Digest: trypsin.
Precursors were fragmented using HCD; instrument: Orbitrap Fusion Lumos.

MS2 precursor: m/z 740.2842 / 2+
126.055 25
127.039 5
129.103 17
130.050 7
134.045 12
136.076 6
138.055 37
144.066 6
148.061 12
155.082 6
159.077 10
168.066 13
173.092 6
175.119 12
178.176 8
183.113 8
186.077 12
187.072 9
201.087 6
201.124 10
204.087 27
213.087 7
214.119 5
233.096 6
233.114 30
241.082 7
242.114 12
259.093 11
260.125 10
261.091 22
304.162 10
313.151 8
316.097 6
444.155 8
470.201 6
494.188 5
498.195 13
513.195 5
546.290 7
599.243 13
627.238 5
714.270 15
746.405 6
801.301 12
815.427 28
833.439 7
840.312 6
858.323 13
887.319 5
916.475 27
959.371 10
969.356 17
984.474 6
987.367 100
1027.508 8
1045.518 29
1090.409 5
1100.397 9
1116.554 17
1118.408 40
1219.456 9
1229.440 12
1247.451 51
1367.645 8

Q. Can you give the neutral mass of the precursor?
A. 1478.554 Da, where the mass equals 2 times (m/z − 1.00728).

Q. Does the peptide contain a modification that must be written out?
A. Yes, namely deamidation on Q4.

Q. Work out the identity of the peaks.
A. 134.045 (y1 +D), 233.114 (y2 +V), 498.195 (b5), 599.243 (b6 +T), 714.270 (b7 +D), 801.301 (b8 +S), 858.323 (b9 +G), 987.367 (b10 +E), 494.188 (b10++), 1118.408 (b11 +M), 1247.451 (b12 +E), 840.312 (b9-H2O), 969.356 (b10-H2O), 1100.397 (b11-H2O), 1229.440 (b12-H2O), 470.201 (a5), 959.371 (a10), 1090.409 (a11), 1219.456 (a12)

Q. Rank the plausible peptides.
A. GSSQ(+0.98)HTDSGEMEVD (95%)

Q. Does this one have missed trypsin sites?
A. No missed cleavages.

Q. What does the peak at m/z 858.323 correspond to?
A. m/z 858.323 is identified as b9, representing the first 9 residues (GSSQHTDSG), charge 1+.

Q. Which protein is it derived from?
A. Heat shock 70 kDa protein 4L (Hspa4l, P48722, Mus musculus), residues 825 to 838.

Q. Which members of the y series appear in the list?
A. y1 and y2.